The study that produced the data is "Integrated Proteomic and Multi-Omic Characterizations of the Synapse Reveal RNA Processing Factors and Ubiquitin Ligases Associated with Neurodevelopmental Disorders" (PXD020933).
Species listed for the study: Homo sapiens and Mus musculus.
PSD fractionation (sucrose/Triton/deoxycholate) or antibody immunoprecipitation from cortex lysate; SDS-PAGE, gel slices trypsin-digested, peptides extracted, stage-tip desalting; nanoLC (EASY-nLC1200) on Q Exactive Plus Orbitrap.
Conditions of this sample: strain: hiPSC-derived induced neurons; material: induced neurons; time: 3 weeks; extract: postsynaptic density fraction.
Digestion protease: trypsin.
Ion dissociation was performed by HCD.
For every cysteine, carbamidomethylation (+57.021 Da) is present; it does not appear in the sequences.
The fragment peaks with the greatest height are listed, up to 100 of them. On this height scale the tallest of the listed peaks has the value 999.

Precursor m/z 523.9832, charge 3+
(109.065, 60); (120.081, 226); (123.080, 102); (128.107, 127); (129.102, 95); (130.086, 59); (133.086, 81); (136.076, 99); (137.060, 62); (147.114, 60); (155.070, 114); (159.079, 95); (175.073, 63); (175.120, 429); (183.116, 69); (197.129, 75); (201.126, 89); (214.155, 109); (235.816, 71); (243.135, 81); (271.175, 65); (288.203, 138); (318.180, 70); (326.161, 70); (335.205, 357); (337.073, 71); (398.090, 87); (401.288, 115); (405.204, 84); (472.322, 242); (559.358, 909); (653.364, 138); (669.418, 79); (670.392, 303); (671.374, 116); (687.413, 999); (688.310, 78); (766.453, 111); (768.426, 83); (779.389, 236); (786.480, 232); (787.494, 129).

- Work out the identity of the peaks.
  - 175.120: y1
- 288.203: y2
- 401.288: y3
- 472.322: y4
- 559.358: y5
- 687.413: y6
- 786.480: y7
- 671.374: b7
- 271.175: y2-NH3
- 670.392: y6-NH3
- 335.205: y6-H2O^2
- 653.364: b7-H2O
- 766.453: b8-H2O
- 214.155: a2
- 201.126: internal-SL

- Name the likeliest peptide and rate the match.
  #1 QIASLTGLVQSALLR, 0.99

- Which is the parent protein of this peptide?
  SRC kinase signaling inhibitor 1 (SRCIN1, Q9C0H9, Homo sapiens), residues 576 to 590 (not unique: other genes encoding it, 1).